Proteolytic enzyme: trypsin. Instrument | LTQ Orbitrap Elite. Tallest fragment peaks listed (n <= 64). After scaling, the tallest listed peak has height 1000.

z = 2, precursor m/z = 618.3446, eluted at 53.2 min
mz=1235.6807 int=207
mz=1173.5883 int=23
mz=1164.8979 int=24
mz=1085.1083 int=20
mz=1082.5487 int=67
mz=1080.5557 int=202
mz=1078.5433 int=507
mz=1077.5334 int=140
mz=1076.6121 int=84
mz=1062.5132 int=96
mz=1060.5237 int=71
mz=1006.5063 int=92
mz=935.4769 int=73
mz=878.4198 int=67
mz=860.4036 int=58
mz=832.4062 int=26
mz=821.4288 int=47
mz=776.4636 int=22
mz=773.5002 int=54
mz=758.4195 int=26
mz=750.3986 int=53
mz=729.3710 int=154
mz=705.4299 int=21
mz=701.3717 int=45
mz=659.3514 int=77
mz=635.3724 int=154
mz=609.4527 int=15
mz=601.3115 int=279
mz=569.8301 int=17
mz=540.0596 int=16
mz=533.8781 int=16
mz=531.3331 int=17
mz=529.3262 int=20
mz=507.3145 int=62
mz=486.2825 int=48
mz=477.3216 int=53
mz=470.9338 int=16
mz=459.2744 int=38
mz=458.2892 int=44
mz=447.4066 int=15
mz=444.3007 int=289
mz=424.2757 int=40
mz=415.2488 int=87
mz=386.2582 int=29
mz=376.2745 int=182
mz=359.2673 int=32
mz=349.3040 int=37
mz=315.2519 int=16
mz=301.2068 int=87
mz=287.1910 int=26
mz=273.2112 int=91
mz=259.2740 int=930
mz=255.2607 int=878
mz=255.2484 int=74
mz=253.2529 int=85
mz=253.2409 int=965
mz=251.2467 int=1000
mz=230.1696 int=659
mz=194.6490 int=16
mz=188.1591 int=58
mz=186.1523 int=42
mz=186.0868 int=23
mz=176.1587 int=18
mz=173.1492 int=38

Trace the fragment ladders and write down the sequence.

Precursor: m/z 618.3446; charge: 2+; neutral mass: 1234.675 Da.

For the y series, read from the C-terminus and start from water plus a proton (19.018):
y1 376.2745: +357.2567 = K(+229.16)
y2 507.3145: +131.0400 = M
y3 635.3724: +128.0579 = Q
y4 750.3986: +115.0262 = D
y5 821.4288: +71.0302 = A
y6 935.4769: +114.0481 = N
Last y ion to whole peptide (MH+): 300.21 = A with the terminal +229.16

Reading the b ions from the N-terminus, with a proton (1.007) as the start:
b1 301.2068: +300.1995 = A with the terminal +229.16
b2 415.2488: +114.0420 = N
b3 486.2825: +71.0337 = A
b4 601.3115: +115.0290 = D
b5 729.3710: +128.0595 = Q
b6 860.4036: +131.0326 = M
Final b -> MH+ less water: 357.27 = K(+229.16)

The peptide that matches is [TMT6plex]-ANADQMK[TMT6plex], with a calculated mass of 1234.675 Da.

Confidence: 99%
Fragment ions:
376.2745 y1
507.3145 y2
635.3724 y3
750.3986 y4
821.4288 y5
935.4769 y6
301.2068 b1
415.2488 b2
486.2825 b3
601.3115 b4
729.3710 b5
860.4036 b6
273.2112 a1
458.2892 a3
701.3717 a5
1235.6807 precursor
230.1696 intact tag
Probably mixed in: [TMT6plex]-TQAEVTK[TMT6plex], charge 2, m/z 617.87; its peaks: b2 459.2744, y2 477.3216, b4 659.3514, y4 705.4299, b5 758.4195, y5 776.4636